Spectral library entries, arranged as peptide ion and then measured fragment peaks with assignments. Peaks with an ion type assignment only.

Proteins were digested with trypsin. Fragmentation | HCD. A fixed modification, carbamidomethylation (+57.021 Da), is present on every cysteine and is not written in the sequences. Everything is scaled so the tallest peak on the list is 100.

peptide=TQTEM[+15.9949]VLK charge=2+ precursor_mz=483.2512
147.11   100.0 <y1>
213.09   12.5 <b2-NH3>
230.11   25.3 <b2>
242.19   82.3 <y2-H2O>
260.20   51.7 <y2>
314.13   13.4 <b3-NH3>
359.26   15.0 <y3>
378.13   16.2 <internal-TEM[+15.9949]>
672.40   77.5 <y6-CH4SO>
847.42   17.3 <y7-NH3>
Assignment confidence: confident